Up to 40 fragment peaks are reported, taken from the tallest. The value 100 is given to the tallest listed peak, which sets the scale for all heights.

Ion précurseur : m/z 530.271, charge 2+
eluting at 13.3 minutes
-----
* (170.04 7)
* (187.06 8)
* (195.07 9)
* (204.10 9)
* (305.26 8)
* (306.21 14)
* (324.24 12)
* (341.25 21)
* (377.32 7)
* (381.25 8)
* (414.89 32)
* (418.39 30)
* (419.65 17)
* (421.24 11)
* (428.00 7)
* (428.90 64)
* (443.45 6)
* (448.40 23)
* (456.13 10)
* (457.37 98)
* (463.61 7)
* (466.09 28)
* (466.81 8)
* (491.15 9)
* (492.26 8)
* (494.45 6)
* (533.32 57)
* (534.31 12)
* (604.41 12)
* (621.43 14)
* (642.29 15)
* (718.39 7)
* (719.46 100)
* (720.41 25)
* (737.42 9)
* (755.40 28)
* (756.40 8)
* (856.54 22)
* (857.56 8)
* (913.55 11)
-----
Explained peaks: y2 (204.10) | y3 (341.25) | y4 (456.13) | y6 (642.29) | b1 (418.39) | b2 (533.32) | b3 (604.41) | b4 (719.46) | b5 (856.54) | b5++ (428.90) | b6 (913.55) | b6++ (457.37) | y2-NH3 (187.06) | y3-NH3 (324.24) | b2 isotope (534.31) | b4 isotope (720.41) | b5 isotope (857.56)
Peptide matches:
- [iTRAQ8plex]-LDADHGQ [99%]
PTMs: an iTRAQ 8-plex tag on the N-terminus
Chemical formula: C37[13C]7H70N13[15N]O16
Theoretical neutral mass: 1058.5299 Da
Explained intensity: 65%
Bonds covered: 6 of 6
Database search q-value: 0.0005
From protein: Protein AATF (Aatf, Q9QYW0)
Location: 517-523
Measured neutral mass: 1058.527 Da
Order taken from the database: none

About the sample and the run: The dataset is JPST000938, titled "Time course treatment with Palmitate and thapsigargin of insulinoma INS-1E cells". Species: Rattus rattus. Sample conditions: material: INS-1E insulinoma cells; strain: INS-1E. Enzyme: trypsin. The spectra come from LTQ Orbitrap Velos, and fragmentation was by CID. Low-resolution MS/MS; allow 0.5 m/z on fragment masses.